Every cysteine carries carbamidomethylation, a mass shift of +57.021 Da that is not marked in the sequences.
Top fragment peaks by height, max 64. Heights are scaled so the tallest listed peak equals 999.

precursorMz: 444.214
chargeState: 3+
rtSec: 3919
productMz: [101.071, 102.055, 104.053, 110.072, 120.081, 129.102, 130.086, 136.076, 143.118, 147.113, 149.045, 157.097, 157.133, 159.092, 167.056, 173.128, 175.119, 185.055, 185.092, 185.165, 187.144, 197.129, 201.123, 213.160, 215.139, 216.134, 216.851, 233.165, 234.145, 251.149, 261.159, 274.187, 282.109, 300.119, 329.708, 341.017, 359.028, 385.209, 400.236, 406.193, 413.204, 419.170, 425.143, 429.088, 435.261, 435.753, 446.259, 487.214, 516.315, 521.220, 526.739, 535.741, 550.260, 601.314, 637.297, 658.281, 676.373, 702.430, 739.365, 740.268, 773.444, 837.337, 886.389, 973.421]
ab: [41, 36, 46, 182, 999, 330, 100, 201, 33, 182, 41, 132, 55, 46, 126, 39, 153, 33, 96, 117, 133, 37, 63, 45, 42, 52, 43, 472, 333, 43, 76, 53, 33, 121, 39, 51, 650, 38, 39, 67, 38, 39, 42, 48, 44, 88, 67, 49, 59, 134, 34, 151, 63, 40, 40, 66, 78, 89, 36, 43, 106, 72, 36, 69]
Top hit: FLPSDLHN(+0.98)GDSK (0.99)
Elemental formula: C58H87N15O21
Calculated monoisotopic mass: 1329.6201 Da
Neutral mass: 1329.620 Da
Fragment matches:
| m/z | ion |
|---|---|
| 110.072 | imm(H) |
| 120.081 | imm(F) |
| 129.102 | y(1)-H2O |
| 130.086 | y(1)-NH3 |
| 147.113 | y(1) |
| 157.097 | int PS-CO |
| 185.092 | int PS |
| 216.134 | y(2)-H2O |
| 233.165 | a(2) |
| 234.145 | y(2) |
| 251.149 | int LH |
| 261.159 | b(2) |
| 282.109 | int PSD-H2O |
| 300.119 | int PSD |
| 406.193 | y(4) |
| 413.204 | int LPSD |
| 425.143 | int HN(+0.98)GD |
| 487.214 | y(9)++ |
| 521.220 | y(5) |
| 526.739 | y(10)-H2O++ |
| 535.741 | y(10)++ |
| 550.260 | int PSDLH |
| 658.281 | y(6) |
| 886.389 | y(8) |
| 973.421 | y(9) |

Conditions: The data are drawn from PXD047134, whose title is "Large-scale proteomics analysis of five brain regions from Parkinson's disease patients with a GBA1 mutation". The material is from Homo sapiens. Sample details: material: brain tissue; clinical group: idiopathic Parkinson's disease. Digestion of the proteins employed trypsin. MS2 spectra: HCD, acquired on Q Exactive HF.